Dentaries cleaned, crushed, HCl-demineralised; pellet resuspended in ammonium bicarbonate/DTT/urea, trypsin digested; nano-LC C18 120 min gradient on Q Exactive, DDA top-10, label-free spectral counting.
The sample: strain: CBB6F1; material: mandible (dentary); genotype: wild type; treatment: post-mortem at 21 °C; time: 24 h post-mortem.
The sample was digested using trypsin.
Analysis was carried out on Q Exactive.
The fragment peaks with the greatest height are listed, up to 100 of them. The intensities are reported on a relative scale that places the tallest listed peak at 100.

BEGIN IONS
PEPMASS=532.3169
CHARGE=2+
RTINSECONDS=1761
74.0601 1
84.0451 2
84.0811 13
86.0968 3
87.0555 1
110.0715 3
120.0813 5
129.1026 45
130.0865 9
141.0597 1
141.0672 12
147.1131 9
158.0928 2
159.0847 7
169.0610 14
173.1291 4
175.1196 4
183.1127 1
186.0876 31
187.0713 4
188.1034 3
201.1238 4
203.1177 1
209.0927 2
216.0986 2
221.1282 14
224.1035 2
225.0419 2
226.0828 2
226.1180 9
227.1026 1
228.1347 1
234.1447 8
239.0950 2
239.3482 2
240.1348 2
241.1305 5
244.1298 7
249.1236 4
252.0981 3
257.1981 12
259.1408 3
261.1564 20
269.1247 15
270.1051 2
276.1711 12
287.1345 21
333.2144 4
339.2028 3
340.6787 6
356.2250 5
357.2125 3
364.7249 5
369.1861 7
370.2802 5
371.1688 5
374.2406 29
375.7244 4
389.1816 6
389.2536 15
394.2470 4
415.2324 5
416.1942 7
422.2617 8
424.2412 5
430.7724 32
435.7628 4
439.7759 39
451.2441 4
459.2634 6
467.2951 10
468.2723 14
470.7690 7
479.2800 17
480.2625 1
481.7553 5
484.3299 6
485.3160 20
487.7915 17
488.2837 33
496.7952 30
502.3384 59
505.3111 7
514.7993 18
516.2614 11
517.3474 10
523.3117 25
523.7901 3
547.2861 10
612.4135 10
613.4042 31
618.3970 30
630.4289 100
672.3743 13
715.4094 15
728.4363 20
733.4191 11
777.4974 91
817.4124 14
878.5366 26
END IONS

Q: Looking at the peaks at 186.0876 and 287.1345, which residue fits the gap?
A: The spacing of 101.0469 matches threonine (T), whose residue mass is 101.0477.

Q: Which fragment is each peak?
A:
147.1131 → y1 +K
261.1564 → y2 +N
374.2406 → y3 +L
502.3384 → y4 +K
630.4289 → y5 +K
777.4974 → y6 +F
389.2536 → y6^2
878.5366 → y7 +T
439.7759 → y7^2
496.7952 → y8^2 +N
186.0876 → b2 +AN
287.1345 → b3 +T
459.2634 → b8^2
129.1026 → y1-H2O
130.0865 → y1-NH3
244.1298 → y2-NH3
357.2125 → y3-NH3
485.3160 → y4-NH3
613.4042 → y5-NH3
430.7724 → y7-H2O^2
487.7915 → y8-H2O^2
488.2837 → y8-NH3^2
169.0610 → b2-NH3
269.1247 → b3-H2O
270.1051 → b3-NH3
416.1942 → b4-H2O
672.3743 → b6-H2O
158.0928 → a2
259.1408 → a3
523.3117 → p-H2O^2
188.1034 → internal NT-CO
216.0986 → internal NT
221.1282 → internal TF-CO
228.1347 → internal LN
249.1236 → internal TF
257.1981 → internal KK
276.1711 → internal FK
370.2802 → internal KKL
505.3111 → internal TFKK
517.3474 → internal FKKL
74.0601 → immonium T
84.0811 → immonium K-NH3
86.0968 → immonium L/I
87.0555 → immonium N
120.0813 → immonium F

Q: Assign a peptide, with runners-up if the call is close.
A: ANTFKKLNK [99%]

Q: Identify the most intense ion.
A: At m/z 630.4289: y5, corresponding to the last 5 residues (KKLNK), charge 1+.

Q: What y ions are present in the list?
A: y1, y2, y3, y4, y5, y6, y7 and y8.